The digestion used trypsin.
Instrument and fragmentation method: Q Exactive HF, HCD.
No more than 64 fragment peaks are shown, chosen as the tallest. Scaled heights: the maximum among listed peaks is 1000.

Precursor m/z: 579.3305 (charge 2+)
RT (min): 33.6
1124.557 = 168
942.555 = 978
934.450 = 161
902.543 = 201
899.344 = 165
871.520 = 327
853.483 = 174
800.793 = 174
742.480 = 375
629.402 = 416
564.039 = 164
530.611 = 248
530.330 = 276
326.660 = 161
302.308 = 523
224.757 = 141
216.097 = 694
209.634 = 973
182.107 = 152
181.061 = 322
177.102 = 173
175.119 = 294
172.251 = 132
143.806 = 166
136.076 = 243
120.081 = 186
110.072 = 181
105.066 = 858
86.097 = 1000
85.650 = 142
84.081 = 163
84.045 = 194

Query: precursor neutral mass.
1156.646 Da, the result of (m/z minus 1.00728) times 2.

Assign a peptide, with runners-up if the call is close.
1) SQAELVEIIR (99%)

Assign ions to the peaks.
immonium E-H2O (84.045) | immonium L/I (86.097) | y1 (175.119) | b2 (216.097) | y4 (530.330) | y5 (629.402) | y6 (742.480) | y7 (871.520) | y8 (942.555)

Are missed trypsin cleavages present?
It has none.

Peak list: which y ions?
y1, y4, y5, y6, y7 and y8.

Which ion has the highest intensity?
m/z 86.097: immonium L/I, the immonium ion of leucine or isoleucine.